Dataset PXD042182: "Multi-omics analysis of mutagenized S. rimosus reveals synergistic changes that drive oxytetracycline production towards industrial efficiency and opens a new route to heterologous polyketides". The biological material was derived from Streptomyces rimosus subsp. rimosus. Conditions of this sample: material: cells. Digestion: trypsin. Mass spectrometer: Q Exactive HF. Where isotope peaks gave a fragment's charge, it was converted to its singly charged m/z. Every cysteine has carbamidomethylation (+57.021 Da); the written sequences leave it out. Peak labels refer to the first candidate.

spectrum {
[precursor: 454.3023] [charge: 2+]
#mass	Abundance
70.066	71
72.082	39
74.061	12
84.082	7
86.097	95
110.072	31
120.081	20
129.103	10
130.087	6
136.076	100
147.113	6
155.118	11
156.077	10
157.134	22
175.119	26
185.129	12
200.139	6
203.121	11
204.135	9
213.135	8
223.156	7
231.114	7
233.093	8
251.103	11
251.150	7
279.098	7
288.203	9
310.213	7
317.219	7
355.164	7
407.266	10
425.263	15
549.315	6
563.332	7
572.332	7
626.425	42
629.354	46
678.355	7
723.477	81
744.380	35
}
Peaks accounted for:
| m/z | ion |
|---|---|
| 70.066 | immonium P |
| 72.082 | immonium V |
| 84.082 | immonium K-NH3 |
| 86.097 | immonium L/I |
| 129.103 | y1-H2O |
| 130.087 | y1-NH3 |
| 147.113 | y1 |
| 157.134 | a2 |
| 185.129 | b2 |
| 204.135 | y2 |
| 310.213 | int. PLV |
| 317.219 | y3 |
| 407.266 | int. PPLV |
| 626.425 | y6 |
| 723.477 | y7 |
What it could be:
  LAPPLVIGK, probability 98%
Chemical formula: C44H78N10O10
Precursor error: -0.2 ppm
Share of listed intensity explained: 50%
Taxon: Streptomyces rimosus
Precursor neutral mass: 906.590 Da
Residues whose order the peaks leave open: L1-A2, P4-V6